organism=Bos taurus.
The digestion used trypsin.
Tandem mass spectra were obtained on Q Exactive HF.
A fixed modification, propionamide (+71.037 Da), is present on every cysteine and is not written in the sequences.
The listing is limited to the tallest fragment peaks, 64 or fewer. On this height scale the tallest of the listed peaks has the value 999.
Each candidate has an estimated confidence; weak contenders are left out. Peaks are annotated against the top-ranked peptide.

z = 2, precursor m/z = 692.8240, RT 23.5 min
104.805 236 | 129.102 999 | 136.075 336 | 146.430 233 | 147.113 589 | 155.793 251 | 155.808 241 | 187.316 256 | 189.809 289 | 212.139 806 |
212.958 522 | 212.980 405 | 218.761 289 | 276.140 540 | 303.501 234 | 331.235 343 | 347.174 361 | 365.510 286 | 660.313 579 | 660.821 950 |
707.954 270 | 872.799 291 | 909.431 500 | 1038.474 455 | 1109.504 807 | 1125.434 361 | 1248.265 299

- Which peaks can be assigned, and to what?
    147.113 y1
  331.235 y3
  909.431 y8
  1038.474 y9
  1109.504 y10
  276.140 b2
  347.174 b3
  1125.434 b10
  129.102 y1-H2O
  212.139 b2-CH4SO
  660.821 p-CH4SO++
  136.075 Y immonium

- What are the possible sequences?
  M(+15.99)KAEDGENYAIK
Reliability: 99%
Close rivals: none close

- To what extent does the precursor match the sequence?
  Calc. m/z 692.8243, error -0.4 ppm.